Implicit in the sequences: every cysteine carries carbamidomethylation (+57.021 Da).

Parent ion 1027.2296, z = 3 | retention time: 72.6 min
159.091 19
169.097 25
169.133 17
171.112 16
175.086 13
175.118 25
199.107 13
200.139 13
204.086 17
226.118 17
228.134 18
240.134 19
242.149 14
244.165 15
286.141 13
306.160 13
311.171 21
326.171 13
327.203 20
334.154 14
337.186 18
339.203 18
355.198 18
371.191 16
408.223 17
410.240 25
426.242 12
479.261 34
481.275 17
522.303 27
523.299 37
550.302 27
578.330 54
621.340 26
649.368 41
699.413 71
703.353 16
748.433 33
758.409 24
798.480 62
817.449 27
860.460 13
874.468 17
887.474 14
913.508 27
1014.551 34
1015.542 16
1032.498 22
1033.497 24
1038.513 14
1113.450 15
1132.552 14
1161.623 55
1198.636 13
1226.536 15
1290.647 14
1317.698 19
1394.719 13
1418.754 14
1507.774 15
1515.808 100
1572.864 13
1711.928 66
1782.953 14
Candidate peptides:
1) AVPAPAAAVPAAGPGVAPVPTGVFTDVPISNIR | fairly high
Modified residues: none | Elemental formula: C141H227N37O40 | Monoisotopic mass: 3078.6866 Da | Bonds covered: 16 of 32 | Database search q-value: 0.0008 | Protein: Acetyltransferase component of pyruvate dehydrogenase complex (DLAT, A0A6J2BUP4) | Species: Zalophus californianus | Neutral mass: 3078.667 Da
Assignments:
- 175.12: y1
- 699.41: y6
- 798.48: y7
- 913.51: y8
- 1014.55: y9
- 1161.62: y10
- 1317.70: y12
- 1418.75: y13
- 1515.81: y14
- 758.41: y14²⁺
- 1711.93: y16
- 1782.95: y17
- 171.11: b2
- 339.20: b4
- 578.33: b7
- 649.37: b8
- 748.43: b9
- 169.10: internal PA
- 199.11: internal PT
- 200.14: internal NI-CO
- 226.12: internal AGP
- 228.13: internal NI
- 240.13: internal APA
- 242.15: internal AAV
- 311.17: internal APAA
- 337.19: internal PAPA
- 355.20: internal VPTG
- 408.22: internal PAPAA
- 410.24: internal PAAAV
- 479.26: internal PAPAAA

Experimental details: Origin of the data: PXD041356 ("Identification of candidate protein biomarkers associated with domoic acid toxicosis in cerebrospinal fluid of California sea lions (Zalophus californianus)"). Derived from Zalophus californianus. Post-mortem CSF (100 µg protein) lysed in SDS/TEAB, reduced with DTT, alkylated with chloroacetamide, S-Trap trypsin digestion, C18 cleanup; nano-LC C18 65 min gradient on Orbitrap Fusion Lumos, positive mode, DDA with HCD. Sample conditions: material: cerebrospinal fluid; setting: stranded animals in rehabilitation, collected post-mortem. Digestion protease: trypsin. Spectrometer: Orbitrap Fusion Lumos.